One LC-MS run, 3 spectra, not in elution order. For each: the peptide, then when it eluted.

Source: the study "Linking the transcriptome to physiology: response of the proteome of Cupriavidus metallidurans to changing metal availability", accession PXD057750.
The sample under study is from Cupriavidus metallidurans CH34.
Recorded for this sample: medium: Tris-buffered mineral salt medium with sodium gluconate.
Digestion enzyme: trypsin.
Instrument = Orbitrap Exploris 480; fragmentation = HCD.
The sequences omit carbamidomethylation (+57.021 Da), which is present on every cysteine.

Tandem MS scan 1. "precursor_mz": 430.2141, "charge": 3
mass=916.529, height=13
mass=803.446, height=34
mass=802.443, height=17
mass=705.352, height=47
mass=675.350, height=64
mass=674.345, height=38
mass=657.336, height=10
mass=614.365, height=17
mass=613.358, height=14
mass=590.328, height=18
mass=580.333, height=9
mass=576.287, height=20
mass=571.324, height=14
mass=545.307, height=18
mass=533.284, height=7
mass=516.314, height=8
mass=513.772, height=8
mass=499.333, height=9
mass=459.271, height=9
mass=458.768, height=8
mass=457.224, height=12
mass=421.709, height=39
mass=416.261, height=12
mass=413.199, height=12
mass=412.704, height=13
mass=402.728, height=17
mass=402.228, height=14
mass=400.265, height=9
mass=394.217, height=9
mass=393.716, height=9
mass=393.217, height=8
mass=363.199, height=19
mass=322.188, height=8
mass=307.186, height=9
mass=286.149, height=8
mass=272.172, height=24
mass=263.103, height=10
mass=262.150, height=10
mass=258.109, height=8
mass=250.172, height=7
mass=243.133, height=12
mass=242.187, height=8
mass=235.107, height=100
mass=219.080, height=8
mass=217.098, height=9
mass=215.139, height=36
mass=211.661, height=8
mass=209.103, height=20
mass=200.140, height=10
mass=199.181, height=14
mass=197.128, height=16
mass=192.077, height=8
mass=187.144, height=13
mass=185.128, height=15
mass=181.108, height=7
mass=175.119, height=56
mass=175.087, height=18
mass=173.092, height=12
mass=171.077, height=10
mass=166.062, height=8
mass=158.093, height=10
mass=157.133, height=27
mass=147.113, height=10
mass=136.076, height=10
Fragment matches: 175.119 y1 +R, 262.150 y2 +S, 363.199 y3 +T, 590.328 y5 +NL, 705.352 y6 +N[+0.9840], 421.709 y7^2 +H, 457.224 y8^2 +A, 513.772 y9^2 +L, 263.103 b2 +DF, 158.093 y1-NH3, 412.704 y7-H2O^2, 413.199 y7-NH3^2, 235.107 a2, 322.188 internal LAH
Peptide call: DFLAHN[+0.9840]NLTSR
Chance of being right: 0.95
Other contenders: -
RT (min): 51.2

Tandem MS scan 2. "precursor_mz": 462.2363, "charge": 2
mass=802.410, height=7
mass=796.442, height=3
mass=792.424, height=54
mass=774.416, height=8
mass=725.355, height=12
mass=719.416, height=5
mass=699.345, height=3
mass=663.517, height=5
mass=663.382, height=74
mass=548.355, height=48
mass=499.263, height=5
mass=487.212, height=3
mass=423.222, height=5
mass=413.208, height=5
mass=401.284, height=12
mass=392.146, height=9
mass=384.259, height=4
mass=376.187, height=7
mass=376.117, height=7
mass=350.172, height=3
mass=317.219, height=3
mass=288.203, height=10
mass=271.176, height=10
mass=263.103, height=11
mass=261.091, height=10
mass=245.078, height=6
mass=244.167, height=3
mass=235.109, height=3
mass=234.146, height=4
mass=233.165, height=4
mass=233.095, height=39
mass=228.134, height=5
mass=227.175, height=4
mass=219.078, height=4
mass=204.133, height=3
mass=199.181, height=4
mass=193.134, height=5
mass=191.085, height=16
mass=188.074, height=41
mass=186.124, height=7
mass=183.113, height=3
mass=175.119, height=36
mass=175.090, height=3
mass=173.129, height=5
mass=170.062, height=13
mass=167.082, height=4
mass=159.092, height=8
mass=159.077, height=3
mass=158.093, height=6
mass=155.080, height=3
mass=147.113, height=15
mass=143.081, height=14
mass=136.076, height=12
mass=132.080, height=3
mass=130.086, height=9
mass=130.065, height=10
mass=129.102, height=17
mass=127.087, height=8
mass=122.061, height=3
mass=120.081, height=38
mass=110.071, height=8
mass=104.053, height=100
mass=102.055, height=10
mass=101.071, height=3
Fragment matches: 175.119 y1 +R, 288.203 y2 +I, 401.284 y3 +L, 548.355 y4 +F, 663.382 y5 +D, 792.424 y6 +E, 261.091 b2 +ME, 376.117 b3 +D, 158.093 y1-NH3, 271.176 y2-NH3, 384.259 y3-NH3, 774.416 y6-H2O, 233.095 a2, 199.181 internal LI-CO, 227.175 internal LI, 235.109 internal DF-CO, 245.078 internal ED, 263.103 internal DF, 376.187 internal DFL, 392.146 internal EDF, 102.055 imm(E), 104.053 imm(M), 120.081 imm(F)
Peptide call: MEDFLIR
Chance of being right: 0.99
Other contenders: -
RT (min): 87.5

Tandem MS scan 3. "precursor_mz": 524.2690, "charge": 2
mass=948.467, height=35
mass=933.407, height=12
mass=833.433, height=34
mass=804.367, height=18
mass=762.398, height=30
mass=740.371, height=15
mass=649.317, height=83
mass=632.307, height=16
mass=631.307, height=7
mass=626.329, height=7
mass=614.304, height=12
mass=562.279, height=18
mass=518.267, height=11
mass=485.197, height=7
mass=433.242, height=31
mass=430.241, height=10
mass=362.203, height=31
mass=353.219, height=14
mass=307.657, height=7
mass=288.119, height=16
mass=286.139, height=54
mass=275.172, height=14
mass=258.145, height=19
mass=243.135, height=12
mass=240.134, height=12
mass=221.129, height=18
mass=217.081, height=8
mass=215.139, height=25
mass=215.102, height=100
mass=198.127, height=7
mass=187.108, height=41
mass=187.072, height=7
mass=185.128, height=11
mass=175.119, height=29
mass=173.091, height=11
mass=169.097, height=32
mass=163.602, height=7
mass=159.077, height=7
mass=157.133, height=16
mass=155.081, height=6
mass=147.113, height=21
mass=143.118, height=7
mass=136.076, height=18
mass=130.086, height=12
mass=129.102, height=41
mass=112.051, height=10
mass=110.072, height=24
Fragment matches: 147.113 y1 +K, 275.172 y2 +Q, 362.203 y3 +S, 433.242 y4 +A, 562.279 y5 +E, 649.317 y6 +S, 762.398 y7 +L, 833.433 y8 +A, 948.467 y9 +N[+0.9840], 215.102 b2 +VN[+0.9840], 286.139 b3 +A, 129.102 y1-H2O, 130.086 y1-NH3, 631.307 y6-H2O, 187.108 a2, 258.145 a3, 157.133 internal AL-CO, 159.077 internal AS, 185.128 internal AL, 187.072 internal N[+0.9840]A, 217.081 internal SE, 288.119 internal SEA
Peptide call: VN[+0.9840]ALSEASQK
Chance of being right: 0.99
Other contenders: -
RT (min): 27.5